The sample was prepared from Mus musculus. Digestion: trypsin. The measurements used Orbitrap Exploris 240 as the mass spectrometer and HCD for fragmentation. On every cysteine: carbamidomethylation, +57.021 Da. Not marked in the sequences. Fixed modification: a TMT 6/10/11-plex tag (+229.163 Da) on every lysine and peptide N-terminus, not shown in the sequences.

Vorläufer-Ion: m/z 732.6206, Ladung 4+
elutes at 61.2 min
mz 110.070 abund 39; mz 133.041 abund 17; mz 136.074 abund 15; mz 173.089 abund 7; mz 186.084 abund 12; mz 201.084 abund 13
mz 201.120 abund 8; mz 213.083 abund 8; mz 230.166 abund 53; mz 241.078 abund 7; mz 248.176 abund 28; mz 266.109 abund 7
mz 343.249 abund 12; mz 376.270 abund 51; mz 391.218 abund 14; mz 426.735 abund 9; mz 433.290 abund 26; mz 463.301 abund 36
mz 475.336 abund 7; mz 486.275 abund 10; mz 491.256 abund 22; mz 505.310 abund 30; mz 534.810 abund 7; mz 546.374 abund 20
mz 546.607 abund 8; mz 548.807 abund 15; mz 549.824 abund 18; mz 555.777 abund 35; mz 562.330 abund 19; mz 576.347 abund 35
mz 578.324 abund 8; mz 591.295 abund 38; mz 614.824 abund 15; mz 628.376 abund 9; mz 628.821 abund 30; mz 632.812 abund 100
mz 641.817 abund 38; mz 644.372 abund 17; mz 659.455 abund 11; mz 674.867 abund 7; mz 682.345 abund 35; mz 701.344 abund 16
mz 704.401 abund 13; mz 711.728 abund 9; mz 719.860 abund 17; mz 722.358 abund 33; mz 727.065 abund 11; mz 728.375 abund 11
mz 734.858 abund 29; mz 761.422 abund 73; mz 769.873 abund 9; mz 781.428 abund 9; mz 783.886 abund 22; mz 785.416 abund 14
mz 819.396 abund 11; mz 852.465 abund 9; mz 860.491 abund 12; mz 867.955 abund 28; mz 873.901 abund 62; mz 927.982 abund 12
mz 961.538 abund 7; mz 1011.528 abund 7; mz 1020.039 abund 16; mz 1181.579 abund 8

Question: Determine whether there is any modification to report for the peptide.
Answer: Nope.

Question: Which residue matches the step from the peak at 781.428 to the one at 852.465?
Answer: Gap: 71.037 | Match: alanine (A) | Residue mass: 71.037

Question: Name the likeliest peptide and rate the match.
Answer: VTVDHAEEATVGQAEEATVGQAEK
Est. probability: 0.99

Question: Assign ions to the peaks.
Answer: 110.07 (immonium H), 173.09 (int. AT), 186.08 (int. GQ), 201.08 (int. AE), 201.12 (int. TV), 230.17 (tag ion), 376.27 (y1), 391.22 (b5^2+), 426.74 (b6^2+), 491.26 (b7^2+), 505.31 (y2), 555.78 (b8^2+), 576.35 (y3), 591.30 (b9^2+), 632.81 (b10-H2O^2+), 641.82 (b10^2+), 644.37 (b4), 682.35 (b11-H2O^2+), 704.40 (y4), 719.86 (b12^2+), 761.42 (y5), 781.43 (b5), 783.89 (b13^2+), 852.47 (b6), 860.49 (y6), 961.54 (y7), 1181.58 (b9)

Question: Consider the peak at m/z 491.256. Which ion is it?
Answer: m/z: 491.256 | Ion: b7^2+ | Description: the first 7 residues (VTVDHAE), charge 2+

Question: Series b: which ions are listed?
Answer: b4, b5, b6, b7, b8, b9, b10, b12 and b13.